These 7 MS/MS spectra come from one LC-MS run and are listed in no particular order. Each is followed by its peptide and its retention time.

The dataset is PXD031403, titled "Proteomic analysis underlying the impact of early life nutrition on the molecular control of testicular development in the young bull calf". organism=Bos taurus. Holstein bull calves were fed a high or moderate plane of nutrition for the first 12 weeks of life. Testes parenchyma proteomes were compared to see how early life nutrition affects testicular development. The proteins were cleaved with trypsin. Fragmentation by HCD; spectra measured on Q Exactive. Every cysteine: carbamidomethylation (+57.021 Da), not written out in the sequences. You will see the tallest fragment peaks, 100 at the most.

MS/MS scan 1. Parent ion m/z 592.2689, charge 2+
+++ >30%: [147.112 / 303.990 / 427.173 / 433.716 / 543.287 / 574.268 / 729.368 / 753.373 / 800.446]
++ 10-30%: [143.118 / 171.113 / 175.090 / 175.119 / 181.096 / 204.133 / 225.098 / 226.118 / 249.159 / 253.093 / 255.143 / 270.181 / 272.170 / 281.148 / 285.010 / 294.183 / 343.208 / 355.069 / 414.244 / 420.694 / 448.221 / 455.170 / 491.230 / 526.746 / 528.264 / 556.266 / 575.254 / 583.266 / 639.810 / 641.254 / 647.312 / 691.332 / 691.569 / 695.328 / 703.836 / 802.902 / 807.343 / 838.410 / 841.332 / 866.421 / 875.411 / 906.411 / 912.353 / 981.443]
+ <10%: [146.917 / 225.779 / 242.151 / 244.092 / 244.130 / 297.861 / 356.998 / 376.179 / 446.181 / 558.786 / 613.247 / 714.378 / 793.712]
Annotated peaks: 175.090 (a2), 175.119 (y1), 255.143 (y2-NH3), 272.170 (y2), 343.208 (y3), 414.244 (y4), 427.173 (a4), 433.716 (y7++), 455.170 (b4), 491.230 (y8++), 526.746 (y9++), 543.287 (y5), 583.266 (precursor-H2O++), 641.254 (b5), 729.368 (y6), 841.332 (b7), 866.421 (y7), 981.443 (y8)
Candidate peptides: {"MADHWEAAPR": 0.99}
Recorded at 30.4 min

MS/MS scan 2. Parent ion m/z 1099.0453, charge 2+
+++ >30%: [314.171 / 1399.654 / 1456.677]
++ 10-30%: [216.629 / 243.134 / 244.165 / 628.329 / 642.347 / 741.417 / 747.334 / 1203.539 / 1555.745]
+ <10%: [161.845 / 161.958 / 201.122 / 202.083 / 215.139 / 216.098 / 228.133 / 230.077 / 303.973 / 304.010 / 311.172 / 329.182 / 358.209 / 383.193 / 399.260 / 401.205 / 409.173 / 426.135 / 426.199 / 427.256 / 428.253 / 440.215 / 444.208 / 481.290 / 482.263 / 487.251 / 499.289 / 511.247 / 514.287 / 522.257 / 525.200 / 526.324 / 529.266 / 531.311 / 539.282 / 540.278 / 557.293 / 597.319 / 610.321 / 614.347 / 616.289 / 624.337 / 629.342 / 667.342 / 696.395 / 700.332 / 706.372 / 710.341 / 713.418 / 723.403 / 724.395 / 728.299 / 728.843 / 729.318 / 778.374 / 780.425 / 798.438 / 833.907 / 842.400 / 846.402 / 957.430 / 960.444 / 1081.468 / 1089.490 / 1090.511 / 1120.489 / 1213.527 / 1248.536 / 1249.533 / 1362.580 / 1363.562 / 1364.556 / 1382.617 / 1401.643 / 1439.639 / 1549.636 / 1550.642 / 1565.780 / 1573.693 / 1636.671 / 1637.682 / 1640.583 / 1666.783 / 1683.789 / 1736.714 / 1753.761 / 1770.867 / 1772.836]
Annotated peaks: 201.122 (internal-LS), 215.139 (a2), 216.098 (internal-SQ), 228.133 (internal-QV), 243.134 (b2), 244.165 (y2), 311.172 (internal-PVN), 314.171 (b3), 329.182 (internal-LSQ), 358.209 (y3), 399.260 (a4), 401.205 (internal-EALS), 427.256 (b4), 428.253 (internal-LSQV), 440.215 (internal-PVNE), 487.251 (y4), 514.287 (b5), 616.289 (y5), 624.337 (b6-H2O), 642.347 (b6), 700.332 (y12++), 713.418 (a7), 723.403 (b7-H2O), 724.395 (b7-NH3), 728.843 (y13++), 729.318 (y6-H2O), 741.417 (b7), 747.334 (y6), 778.374 (y14++), 780.425 (b8-H2O), 798.438 (b8), 842.400 (y15++), 846.402 (y7), 960.444 (y8), 1089.490 (y9), 1203.539 (y10), 1382.617 (y12-NH3), 1399.654 (y12), 1439.639 (y13-NH3), 1456.677 (y13), 1555.745 (y14), 1666.783 (y15-NH3), 1683.789 (y15)
Candidate peptides: {"LEALSQVGPVNENVMEENPK": 0.99}
Recorded at 69.3 min

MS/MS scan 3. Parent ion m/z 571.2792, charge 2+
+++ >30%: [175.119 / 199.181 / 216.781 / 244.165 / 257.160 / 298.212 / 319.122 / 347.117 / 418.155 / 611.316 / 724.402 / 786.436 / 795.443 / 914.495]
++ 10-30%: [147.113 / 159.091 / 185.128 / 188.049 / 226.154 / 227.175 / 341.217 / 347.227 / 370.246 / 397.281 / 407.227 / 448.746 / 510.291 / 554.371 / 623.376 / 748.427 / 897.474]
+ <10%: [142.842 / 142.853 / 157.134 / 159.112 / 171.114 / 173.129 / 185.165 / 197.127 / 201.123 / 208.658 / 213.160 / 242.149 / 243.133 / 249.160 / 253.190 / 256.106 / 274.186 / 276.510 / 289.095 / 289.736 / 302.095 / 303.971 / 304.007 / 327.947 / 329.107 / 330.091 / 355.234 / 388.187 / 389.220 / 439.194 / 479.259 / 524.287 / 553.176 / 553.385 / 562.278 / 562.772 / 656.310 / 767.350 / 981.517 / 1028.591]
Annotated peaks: 147.113 (y1), 159.091 (W immonium), 226.154 (y2-H2O), 242.149 (internal-ALG), 244.165 (y2), 319.122 (a2), 329.107 (b2-H2O), 347.117 (b2), 389.220 (y3-H2O), 407.227 (y3), 418.155 (b3), 562.278 (precursor-H2O++), 611.316 (y5), 724.402 (y6), 795.443 (y7), 981.517 (y8)
Candidate peptides: {"CWALGFYPK": 0.99}
Probable second peptide in the scan: LLQYLYSLK (2+, m/z 570.84): 227.175 (b2), 347.227 (y3), 355.234 (b3), 510.291 (y4), 623.376 (y5), 786.436 (y6), 914.495 (y7)
Recorded at 82.2 min

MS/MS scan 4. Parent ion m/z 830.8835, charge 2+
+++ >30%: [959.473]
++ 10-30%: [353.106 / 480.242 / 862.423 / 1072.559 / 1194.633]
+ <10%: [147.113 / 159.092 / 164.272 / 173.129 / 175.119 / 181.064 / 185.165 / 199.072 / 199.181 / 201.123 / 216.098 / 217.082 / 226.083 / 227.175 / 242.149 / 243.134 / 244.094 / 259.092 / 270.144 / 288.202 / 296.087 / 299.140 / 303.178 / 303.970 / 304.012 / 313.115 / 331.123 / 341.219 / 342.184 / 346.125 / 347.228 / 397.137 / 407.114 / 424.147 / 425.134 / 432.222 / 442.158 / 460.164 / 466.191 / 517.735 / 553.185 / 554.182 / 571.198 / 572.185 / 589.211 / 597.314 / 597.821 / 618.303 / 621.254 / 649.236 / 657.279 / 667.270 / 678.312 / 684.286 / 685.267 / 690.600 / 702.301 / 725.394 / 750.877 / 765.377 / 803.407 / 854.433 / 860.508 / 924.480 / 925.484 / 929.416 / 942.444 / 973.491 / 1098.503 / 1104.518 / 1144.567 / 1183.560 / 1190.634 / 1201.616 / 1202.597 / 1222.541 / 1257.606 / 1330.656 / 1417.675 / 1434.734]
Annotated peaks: 159.092 (W immonium), 175.119 (y1), 199.072 (internal-SE-H2O), 216.098 (a2), 217.082 (internal-SE), 226.083 (b2-H2O), 243.134 (internal-EL), 244.094 (b2), 259.092 (internal-EE), 303.178 (y2), 313.115 (b3-H2O), 331.123 (b3), 342.184 (internal-PPF), 346.125 (internal-SEE), 432.222 (y3), 442.158 (b4-H2O), 460.164 (b4), 480.242 (y7++), 571.198 (b5-H2O), 572.185 (b5-NH3), 589.211 (b5), 618.303 (y4), 684.286 (b6-H2O), 685.267 (b6-NH3), 702.301 (b6), 765.377 (y5), 862.423 (y6), 942.444 (y7-NH3), 959.473 (y7), 1072.559 (y8), 1201.616 (y9), 1330.656 (y10), 1417.675 (y11)
Candidate peptides: {"ENSEELPPFWEQR": 0.99}
Recorded at 77.6 min

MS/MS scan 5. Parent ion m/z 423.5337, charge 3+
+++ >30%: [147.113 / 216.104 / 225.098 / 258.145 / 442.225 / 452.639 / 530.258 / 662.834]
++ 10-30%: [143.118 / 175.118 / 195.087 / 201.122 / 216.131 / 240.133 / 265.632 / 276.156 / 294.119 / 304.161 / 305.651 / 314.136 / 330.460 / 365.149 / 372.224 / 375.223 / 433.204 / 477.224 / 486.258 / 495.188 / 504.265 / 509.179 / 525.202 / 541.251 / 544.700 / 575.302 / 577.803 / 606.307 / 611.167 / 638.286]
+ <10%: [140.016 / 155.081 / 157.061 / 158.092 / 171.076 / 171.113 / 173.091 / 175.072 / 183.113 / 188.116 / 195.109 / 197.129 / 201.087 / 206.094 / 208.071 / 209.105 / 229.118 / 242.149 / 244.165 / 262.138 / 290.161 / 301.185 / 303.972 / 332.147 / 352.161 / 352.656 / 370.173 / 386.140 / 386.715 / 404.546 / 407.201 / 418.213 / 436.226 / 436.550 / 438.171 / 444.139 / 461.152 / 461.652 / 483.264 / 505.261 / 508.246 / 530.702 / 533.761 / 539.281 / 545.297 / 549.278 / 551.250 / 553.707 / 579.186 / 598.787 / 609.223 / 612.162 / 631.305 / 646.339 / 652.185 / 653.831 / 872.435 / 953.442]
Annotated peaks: 158.092 (y1-NH3), 175.072 (a2), 175.118 (y1), 265.632 (y4++), 304.161 (y2), 370.173 (b7++), 433.204 (y3), 505.261 (y8++), 525.202 (b5), 530.258 (y4), 533.761 (y9++), 631.305 (y5), 638.286 (b6), 872.435 (y7)
Candidate peptides: {"SDGHQLTPEER": 0.99}
Recorded at 19.5 min

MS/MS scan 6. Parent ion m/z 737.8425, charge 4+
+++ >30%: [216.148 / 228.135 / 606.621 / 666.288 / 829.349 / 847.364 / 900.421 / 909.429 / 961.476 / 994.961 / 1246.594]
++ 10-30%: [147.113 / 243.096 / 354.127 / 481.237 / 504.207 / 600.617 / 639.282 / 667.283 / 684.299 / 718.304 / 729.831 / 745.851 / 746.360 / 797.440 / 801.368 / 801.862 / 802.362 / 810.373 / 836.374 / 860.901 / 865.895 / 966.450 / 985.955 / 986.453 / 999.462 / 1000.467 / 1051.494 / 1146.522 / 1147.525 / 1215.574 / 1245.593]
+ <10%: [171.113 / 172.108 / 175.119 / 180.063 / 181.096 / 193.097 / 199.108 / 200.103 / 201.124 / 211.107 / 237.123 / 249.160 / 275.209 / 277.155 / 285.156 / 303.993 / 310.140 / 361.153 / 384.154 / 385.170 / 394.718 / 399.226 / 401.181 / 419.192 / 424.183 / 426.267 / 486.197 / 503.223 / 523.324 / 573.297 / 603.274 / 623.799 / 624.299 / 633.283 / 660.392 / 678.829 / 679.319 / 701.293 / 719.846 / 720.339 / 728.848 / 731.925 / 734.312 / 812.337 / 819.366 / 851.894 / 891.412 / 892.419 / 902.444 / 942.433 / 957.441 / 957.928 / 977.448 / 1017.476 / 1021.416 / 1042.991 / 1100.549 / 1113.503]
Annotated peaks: 147.113 (y1), 171.113 (internal-LG), 172.108 (a2), 181.096 (internal-PT-H2O), 199.108 (internal-PT), 200.103 (b2), 249.160 (internal-YL-CO), 275.209 (y2), 277.155 (internal-YL), 285.156 (internal-LGN), 384.154 (internal-YGY), 399.226 (y6++), 503.223 (b5-H2O), 504.207 (b5-NH3), 523.324 (y4), 606.621 (y15+++), 666.288 (b6-H2O), 684.299 (b6), 718.304 (internal-PTEFQD), 745.851 (y12++), 797.440 (y6), 801.368 (y13-H2O++), 801.862 (y13-NH3++), 802.362 (y13-NH3++ 13C), 810.373 (y13++), 819.366 (a7), 829.349 (b7-H2O), 847.364 (b7), 851.894 (y14-H2O++), 860.901 (y14++), 900.421 (y15-H2O++), 909.429 (y15++), 942.433 (b8-H2O), 957.441 (y16-H2O++), 957.928 (y16-NH3++), 966.450 (y16++), 985.955 (y17-H2O++), 986.453 (y17-NH3++), 994.961 (y17++), 999.462 (b9-H2O), 1000.467 (b9-H2O 13C), 1017.476 (b9), 1042.991 (y18-NH3++), 1051.494 (y18++), 1100.549 (y9), 1113.503 (b10-H2O), 1215.574 (y10)
Candidate peptides: {"QATYGYYLGNPTEFQDTSDHHTFKK": 0.99}
Recorded at 60.0 min

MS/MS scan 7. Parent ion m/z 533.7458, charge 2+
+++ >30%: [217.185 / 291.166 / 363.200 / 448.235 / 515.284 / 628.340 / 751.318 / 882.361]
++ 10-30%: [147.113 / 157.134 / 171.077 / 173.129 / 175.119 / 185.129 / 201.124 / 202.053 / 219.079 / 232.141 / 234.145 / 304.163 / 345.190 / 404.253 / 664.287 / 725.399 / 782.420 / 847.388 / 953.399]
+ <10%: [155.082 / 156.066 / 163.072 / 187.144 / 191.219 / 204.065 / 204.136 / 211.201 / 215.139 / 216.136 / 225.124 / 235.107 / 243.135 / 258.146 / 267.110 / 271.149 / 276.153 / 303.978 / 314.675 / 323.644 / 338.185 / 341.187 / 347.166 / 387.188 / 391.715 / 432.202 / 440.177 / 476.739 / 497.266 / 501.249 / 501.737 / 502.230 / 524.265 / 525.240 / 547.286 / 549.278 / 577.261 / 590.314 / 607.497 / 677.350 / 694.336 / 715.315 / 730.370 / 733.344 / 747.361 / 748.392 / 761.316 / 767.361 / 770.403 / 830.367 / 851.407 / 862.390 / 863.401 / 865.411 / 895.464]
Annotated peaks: 157.134 (a2), 175.119 (y1), 185.129 (b2), 304.163 (y2), 323.644 (y6-H2O++), 525.240 (precursor-NH3++), 577.261 (y5), 664.287 (y6), 751.318 (y7), 882.361 (y8), 953.399 (y9)
Candidate peptides: {"LAMSSASDER": 0.99}
Recorded at 23.6 min